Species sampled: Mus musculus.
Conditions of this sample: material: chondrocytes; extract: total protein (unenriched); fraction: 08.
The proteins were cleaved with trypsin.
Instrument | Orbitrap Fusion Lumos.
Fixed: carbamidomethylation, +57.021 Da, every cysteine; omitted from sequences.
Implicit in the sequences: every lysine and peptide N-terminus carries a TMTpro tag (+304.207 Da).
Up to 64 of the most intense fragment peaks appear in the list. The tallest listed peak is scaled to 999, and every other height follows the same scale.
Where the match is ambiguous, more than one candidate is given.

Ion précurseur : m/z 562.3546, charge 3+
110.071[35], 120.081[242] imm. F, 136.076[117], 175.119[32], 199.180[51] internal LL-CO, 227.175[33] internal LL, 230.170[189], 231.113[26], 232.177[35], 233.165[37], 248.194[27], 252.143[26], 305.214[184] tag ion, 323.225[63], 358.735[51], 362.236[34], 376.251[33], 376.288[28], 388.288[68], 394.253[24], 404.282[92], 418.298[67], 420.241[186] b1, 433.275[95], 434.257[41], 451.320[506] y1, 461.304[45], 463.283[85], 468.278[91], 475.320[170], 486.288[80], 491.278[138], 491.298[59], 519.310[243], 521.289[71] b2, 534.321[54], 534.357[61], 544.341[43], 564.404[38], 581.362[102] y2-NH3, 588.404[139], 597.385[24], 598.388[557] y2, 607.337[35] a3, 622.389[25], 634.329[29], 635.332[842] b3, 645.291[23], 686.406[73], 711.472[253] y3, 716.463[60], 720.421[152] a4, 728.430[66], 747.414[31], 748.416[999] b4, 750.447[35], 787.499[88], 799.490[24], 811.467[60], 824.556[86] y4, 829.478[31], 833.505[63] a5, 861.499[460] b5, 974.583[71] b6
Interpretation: DTNLLILFK [99%]
PTMs: only the fixed ones
Calculated monoisotopic mass: 1684.0420 Da
Intensity explained: 63%
Backbone bonds with an ion: 8 of 8
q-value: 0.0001
Source protein: Lupus La protein homolog (Ssb, P32067)
Residues: 177-185
Species: Mus musculus
Precursor neutral mass: 1684.042 Da
Residues the ladder does not order: none